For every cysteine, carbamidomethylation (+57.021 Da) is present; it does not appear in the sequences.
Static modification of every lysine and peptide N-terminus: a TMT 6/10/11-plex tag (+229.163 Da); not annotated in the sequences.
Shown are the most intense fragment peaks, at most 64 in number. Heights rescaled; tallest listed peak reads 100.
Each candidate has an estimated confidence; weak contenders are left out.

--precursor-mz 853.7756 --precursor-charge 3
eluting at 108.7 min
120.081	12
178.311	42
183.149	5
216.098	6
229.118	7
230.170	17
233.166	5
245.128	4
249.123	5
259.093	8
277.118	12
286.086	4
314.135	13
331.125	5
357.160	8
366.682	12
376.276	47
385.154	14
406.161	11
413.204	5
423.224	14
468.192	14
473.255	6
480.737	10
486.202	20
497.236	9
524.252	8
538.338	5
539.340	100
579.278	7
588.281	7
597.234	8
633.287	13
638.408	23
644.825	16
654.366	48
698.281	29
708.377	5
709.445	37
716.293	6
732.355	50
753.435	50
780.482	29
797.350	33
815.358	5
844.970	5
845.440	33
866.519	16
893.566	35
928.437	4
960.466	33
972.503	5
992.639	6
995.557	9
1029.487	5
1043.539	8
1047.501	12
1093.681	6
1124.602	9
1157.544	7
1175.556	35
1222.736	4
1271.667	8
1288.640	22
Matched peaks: y1 at 376.276 | y2 at 539.340 | y3 at 654.366 | y4 at 753.435 | y5 at 866.519 | y6 at 995.557 | y7 at 1124.602 | y8 at 1271.667 | b2 at 473.255 | b3 at 633.287 | b4 at 732.355 | b5 at 845.440 | b6 at 960.466 | b7 at 1047.501 | b8 at 1175.556 | b9 at 1288.640 | b7-H2O at 1029.487 | b8-H2O at 1157.544 | int(SQ) at 216.098 | int(LD) at 229.118 | int(FE-CO) at 249.123 | int(EE) at 259.093 | int(FE) at 277.118 | int(DSQ) at 331.125 | int(FEE) at 406.161 | F immonium at 120.081 | intact tag at 230.170
Suggested sequence: QDCVLDSQLFEEIVDYK
Conf.: 99%
Mods: only the fixed ones | Chemical formula: C108[13C]8H181N23[15N]2O37S | Calculated mass: 2558.2980 Da | Error: +2.7 ppm | Bonds covered: 15 of 16 | Neutral mass: 2558.305 Da

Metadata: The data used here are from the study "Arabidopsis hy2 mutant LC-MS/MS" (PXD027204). The sample was obtained from Arabidopsis thaliana. Conditions of this sample: strain: Col-4; material: seedlings; genotype: wild type; medium: half-strength Murashige and Skoog, 1% sucrose, agar; fraction: 5. The peptides result from digestion with trypsin. Spectra were acquired by HCD fragmentation; the instrument was Orbitrap Fusion Lumos.